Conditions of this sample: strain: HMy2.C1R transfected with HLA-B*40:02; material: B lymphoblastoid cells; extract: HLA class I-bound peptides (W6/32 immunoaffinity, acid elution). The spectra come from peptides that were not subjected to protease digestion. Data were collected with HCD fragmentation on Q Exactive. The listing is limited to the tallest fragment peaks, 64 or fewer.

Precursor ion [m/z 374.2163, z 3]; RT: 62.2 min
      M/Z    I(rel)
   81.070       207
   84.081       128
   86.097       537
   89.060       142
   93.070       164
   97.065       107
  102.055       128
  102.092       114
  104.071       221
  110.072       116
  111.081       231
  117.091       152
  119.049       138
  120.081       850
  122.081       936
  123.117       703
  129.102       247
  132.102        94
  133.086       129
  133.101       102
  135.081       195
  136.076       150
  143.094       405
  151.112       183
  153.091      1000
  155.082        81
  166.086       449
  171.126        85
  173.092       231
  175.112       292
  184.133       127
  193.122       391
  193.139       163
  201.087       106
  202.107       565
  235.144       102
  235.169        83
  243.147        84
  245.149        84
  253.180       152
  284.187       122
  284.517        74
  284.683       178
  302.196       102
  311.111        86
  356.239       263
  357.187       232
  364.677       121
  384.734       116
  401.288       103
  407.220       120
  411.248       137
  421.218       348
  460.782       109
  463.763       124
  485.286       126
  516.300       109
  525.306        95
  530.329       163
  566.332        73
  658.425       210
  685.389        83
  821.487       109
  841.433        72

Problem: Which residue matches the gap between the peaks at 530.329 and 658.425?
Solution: The residue mass of lysine (K) is 128.095, which matches the gap of 128.096.

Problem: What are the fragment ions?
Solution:
132.102 → y1
401.288 → y3
530.329 → y4
658.425 → y5
821.487 → y6
411.248 → y6 2+
460.782 → y7 2+
525.306 → y8 2+
201.087 → b2
516.300 → y8-H2O 2+
173.092 → a2
84.081 → immonium K-NH3
86.097 → immonium L/I
102.055 → immonium E
136.076 → immonium Y

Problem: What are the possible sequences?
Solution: AEVYKELRL (confidence 0.99)

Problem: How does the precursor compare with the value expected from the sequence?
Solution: That is an error of -1.5 ppm, since the calculated m/z is 374.2169.

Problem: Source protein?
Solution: Fatty acid synthase (FASN, P49327), residues 988 to 996.

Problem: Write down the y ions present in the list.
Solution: y1, y3, y4, y5, y6, y7 and y8.

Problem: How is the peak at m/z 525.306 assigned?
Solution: m/z 525.306 corresponds to y8 2+, i.e. the last 8 residues (EVYKELRL), charge 2+.